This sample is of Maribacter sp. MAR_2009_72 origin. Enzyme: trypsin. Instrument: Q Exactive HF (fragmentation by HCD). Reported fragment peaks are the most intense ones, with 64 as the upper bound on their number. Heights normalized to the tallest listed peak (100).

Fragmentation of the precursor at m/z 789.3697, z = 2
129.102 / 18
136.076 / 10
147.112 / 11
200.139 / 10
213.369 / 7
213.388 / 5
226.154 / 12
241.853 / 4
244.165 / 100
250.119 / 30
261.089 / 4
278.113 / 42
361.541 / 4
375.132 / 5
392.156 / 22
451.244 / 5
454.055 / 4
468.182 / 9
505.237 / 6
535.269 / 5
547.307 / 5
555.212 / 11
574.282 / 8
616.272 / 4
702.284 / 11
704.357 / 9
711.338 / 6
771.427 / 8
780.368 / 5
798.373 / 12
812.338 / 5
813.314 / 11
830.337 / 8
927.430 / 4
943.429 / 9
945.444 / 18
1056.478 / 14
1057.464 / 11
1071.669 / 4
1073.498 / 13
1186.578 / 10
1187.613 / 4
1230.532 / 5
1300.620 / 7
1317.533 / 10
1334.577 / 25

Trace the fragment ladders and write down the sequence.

Neutral mass 1576.725 Da (precursor m/z 789.3697, 2+).

y ions: C-terminus first, starting mass water plus a proton (19.018):
y1 147.112: +128.094 = K
y2 244.165: +97.053 = P
y ion 574.282: +330.117 = an unassigned stretch
y ion 711.338: +137.056 = H
y ion 798.373: +87.035 = S
y ion 945.444: +147.071 = F
y ion 1073.498: +128.054 = Q
y ion 1186.578: +113.080 = L/I
y ion 1300.620: +114.042 = N
Taking the last y ion from MH+ leaves 277.11 = a mass that would fit N + Y

b ions: N-terminus first, starting mass one proton (1.007):
b2 278.113: +277.106 = a mass that would fit N + Y
b3 392.156: +114.043 = N
b4 505.237: +113.081 = L/I
b6 780.368: +275.131 = a mass that would fit F + Q, or K + M(+15.99)
b ion 1334.577: +554.209 = an unassigned stretch
Mass difference, last b ion to MH+ minus H2O: 225.14 = a mass that would fit K + P

These steps get as far as [277.106 Da]NLQFSH[330.117 Da]PK, leaving the gaps open. I and L are not distinguished.

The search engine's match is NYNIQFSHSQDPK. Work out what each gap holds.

The gap of 277.106 is NY, calculated 277.106.
The gap of 330.117 is SQD, calculated 330.118.
Calculated mass 1576.727 Da; observed 1576.725 Da.

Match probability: 99%
Peak annotations: 147.112 y1 | 244.165 y2 | 574.282 y5 | 711.338 y6 | 798.373 y7 | 945.444 y8 | 1073.498 y9 | 1186.578 y10 | 1300.620 y11 | 278.113 b2 | 392.156 b3 | 505.237 b4 | 780.368 b6 | 1334.577 b11 | 129.102 y1-H2O | 226.154 y2-H2O | 927.430 y8-H2O | 1056.478 y9-NH3 | 261.089 b2-NH3 | 375.132 b3-NH3 | 616.272 b5-NH3 | 1317.533 b11-NH3 | 250.119 a2 | 468.182 internal HSQD | 136.076 immonium Y